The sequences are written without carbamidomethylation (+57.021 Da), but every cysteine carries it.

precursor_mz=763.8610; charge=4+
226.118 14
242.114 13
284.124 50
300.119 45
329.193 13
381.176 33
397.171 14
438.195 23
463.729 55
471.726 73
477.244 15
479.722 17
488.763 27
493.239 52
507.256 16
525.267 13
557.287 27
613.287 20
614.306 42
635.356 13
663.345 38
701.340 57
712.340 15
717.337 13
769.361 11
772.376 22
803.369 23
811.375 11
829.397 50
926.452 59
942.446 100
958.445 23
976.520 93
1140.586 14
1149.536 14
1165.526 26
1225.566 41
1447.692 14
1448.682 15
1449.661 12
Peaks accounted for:
| m/z | ion |
|---|---|
| 942.446 | y10 |
| 471.726 | y10^2 |
| 701.340 | y7 |
| 493.239 | internal P[+15.9949]GPPGA |
| 284.124 | internal PGE |
| 829.397 | y9 |
| 300.119 | internal GEP[+15.9949] |
| 614.306 | y6 |
| 1225.566 | y13 |
| 663.345 | b8 |
| 381.176 | internal PPGE |
| 557.287 | y5 |
| 803.369 | y17^2 |
| 438.195 | internal PGEPG |
| 772.376 | y8 |
| 613.287 | y13^2 |
| 1447.692 | b16 |
| 226.118 | internal PQ |
| 397.171 | internal PGEP[+15.9949] |
| 242.114 | internal GAP[+15.9949] |
| 329.193 | y3 |
Proposed sequence: GLP[+15.9949]GPPGAP[+15.9949]GPQGFQGPPGEPGEP[+15.9949]GASGPMGPR [long shot]; else GLPGPP[+15.9949]GAP[+15.9949]GPQGFQGPPGEPGEP[+15.9949]GASGPMGPR [long shot]; else GLP[+15.9949]GPPGAP[+15.9949]GPQGFQGPPGEP[+15.9949]GEPGASGPMGPR [long shot]
Too few site-determining ions to place the modification firmly.
Precursor neutral mass: 3051.415 Da

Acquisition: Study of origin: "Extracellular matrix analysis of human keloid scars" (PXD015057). The sample analysed here came from Homo sapiens. Conditions of this sample: material: dermis (de-epithelialized skin); extract: 4 M guanidine hydrochloride (integral ECM fraction). Digestion enzyme: trypsin. MS/MS acquired on Q Exactive.